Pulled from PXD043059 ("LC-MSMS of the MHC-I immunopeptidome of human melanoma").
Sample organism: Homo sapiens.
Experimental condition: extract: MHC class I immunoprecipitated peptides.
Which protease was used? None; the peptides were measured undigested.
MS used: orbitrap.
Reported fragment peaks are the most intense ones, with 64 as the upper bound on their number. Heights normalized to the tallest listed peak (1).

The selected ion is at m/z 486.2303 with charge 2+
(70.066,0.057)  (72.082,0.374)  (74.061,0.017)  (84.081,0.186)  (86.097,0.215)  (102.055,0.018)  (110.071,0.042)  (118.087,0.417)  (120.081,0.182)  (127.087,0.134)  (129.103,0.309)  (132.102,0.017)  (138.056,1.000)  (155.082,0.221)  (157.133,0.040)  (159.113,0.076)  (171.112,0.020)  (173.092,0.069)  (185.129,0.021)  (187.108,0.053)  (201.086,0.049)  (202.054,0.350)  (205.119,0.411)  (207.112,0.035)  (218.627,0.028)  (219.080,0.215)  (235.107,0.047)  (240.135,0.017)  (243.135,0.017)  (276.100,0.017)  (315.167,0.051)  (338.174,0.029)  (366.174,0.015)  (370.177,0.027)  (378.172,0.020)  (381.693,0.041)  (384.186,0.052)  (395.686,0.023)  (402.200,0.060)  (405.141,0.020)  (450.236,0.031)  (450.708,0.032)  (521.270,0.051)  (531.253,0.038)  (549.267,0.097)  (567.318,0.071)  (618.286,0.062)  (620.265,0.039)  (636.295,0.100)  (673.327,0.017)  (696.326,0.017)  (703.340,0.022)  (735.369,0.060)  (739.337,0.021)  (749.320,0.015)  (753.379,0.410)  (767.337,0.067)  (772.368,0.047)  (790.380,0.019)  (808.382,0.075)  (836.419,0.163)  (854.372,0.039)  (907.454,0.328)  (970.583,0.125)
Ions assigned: [(72.082, "Imm-V"), (84.081, "Imm-K-NH3"), (102.055, "Imm-E"), (118.087, "y1"), (120.081, "Imm-F"), (155.082, "b2-CH4SO"), (187.108, "y2-H2O"), (205.119, "y2"), (219.080, "b2"), (276.100, "b3"), (315.167, "internal GEK"), (402.200, "internal GEKS"), (405.141, "b4"), (450.236, "internal KSFS"), (450.708, "y8²⁺"), (567.318, "y5"), (620.265, "b6"), (703.340, "b7-CH4SO"), (735.369, "y7-H2O"), (749.320, "b7-H2O"), (753.379, "y7"), (767.337, "b7"), (836.419, "y8-CH4SO"), (854.372, "b8")]
Rank 1: AM[Oxidation]GEKSFSV - high
Chemical formula: C41H66N10O15S
Monoisotopic mass: 970.4430 Da
Intensity explained: 46%
Cleavages seen: 7 of 8
Measured neutral mass: 970.446 Da